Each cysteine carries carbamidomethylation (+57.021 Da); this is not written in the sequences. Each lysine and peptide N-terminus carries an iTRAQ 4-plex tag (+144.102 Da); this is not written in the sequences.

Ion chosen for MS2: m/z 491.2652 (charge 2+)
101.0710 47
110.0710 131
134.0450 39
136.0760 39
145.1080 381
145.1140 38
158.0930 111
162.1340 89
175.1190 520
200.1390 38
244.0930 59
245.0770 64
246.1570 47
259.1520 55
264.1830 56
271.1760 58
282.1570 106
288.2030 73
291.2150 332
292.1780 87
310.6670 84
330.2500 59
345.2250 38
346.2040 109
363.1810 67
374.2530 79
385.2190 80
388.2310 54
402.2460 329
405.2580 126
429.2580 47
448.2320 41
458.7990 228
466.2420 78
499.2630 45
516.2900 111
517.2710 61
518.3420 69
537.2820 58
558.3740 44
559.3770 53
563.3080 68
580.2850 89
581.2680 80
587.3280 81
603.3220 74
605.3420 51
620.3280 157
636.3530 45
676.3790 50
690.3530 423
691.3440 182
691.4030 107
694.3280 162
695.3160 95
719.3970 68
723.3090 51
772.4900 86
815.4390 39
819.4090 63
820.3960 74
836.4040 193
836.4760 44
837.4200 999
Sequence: FSSNNLR
Est. probability: 0.40
Runners-up: FSSNLNR, 0.35; anything else, 0.25
Matched peaks, assuming the first: cleaved tag (145.1080), y1-NH3 (158.0930), y1 (175.1190), a1 (264.1830), y2-NH3 (271.1760), y2 (288.2030), b1 (292.1780), y3-NH3 (385.2190), y3 (402.2460), b3-H2O (448.2320), b3 (466.2420), y4-NH3 (499.2630), y4 (516.2900), b4 (580.2850), y5 (603.3220), y6 (690.3530), b5 (694.3280)

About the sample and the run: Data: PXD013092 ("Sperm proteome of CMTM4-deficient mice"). Sample origin: Mus musculus. Conditions of this sample: material: sperm; itraq mix: Cmtm4 knockout and wild type. The proteins were cleaved with trypsin. The instrument used was Q Exactive.